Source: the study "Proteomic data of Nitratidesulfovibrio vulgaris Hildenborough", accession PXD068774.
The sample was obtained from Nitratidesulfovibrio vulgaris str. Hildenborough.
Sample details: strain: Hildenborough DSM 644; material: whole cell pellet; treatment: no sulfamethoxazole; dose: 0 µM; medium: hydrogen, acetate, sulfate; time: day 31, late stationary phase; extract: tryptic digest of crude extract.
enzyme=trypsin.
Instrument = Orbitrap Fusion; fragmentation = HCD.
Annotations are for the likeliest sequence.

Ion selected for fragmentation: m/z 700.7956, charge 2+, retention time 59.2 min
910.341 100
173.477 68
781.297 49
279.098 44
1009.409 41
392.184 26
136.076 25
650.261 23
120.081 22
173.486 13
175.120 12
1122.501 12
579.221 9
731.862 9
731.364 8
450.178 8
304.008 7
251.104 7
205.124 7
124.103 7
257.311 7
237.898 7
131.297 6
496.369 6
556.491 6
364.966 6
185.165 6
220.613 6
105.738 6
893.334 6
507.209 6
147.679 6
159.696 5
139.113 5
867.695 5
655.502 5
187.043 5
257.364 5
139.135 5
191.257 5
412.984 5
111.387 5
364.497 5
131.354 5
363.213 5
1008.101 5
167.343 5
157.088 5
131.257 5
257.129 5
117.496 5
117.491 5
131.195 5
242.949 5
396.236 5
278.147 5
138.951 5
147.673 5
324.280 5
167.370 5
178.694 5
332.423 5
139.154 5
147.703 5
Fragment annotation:
175.12  y1
450.18  y3
579.22  y4
650.26  y5
781.30  y6
910.34  y7
1009.41  y8
1122.50  y9
279.10  b2
392.18  b3
251.10  a2
136.08  imm(Y)
Peptide call: YDLVEMAEC[Carbamidomethyl]DR (secure)
Chemical formula: C57H89N15O22S2 | Matched intensity: 49% | Bonds covered: 8 of 10 | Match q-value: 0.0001 | Protein match: Glycolate oxidase iron-sulfur subunit (DVU_3028, Q726S8) | Position in protein: 341-351 | Organism: Nitratidesulfovibrio vulgaris | Order not shown by the fragments: Y1-D2, C9-D10